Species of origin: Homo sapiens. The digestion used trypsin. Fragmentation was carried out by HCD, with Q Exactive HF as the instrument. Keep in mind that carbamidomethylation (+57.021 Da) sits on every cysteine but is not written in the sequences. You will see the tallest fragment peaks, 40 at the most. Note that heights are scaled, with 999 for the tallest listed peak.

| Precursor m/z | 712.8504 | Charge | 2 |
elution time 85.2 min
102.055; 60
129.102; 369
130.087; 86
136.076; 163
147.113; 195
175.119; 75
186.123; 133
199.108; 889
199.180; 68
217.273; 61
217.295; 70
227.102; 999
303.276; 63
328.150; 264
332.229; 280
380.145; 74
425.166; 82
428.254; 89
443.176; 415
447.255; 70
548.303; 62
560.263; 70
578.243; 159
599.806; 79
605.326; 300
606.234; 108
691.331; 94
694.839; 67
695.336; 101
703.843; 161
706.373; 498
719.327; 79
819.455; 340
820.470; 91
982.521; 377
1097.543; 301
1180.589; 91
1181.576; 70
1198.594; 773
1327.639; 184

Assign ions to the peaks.
102.055 Imm-E
129.102 y1-H2O
130.087 y1-NH3
136.076 Imm-Y
147.113 y1
186.123 int(GK)
199.108 a2
227.102 b2
328.150 b3
332.229 y3
380.145 int(TDY)
425.166 b4-H2O
443.176 b4
447.255 y4
548.303 y5
578.243 a5
599.806 y11(2+)
605.326 y6
606.234 b5
691.331 a6
703.843 parent-H2O(2+)
706.373 y7
719.327 b6
819.455 y8
982.521 y9
1097.543 y10
1180.589 y11-H2O
1181.576 y11-NH3
1198.594 y11
1327.639 y12

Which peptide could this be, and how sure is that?
1. PETDYLTGTDGKK (confidence 99%)

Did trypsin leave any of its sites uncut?
missed=1; after K12.

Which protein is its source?
Aconitate hydratase, mitochondrial (ACO2, Q99798), residues 509 to 521.

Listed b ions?
b2, b3, b4, b5 and b6.

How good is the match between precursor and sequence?
The calculated m/z comes out at 712.8488, for an error of +2.2 ppm.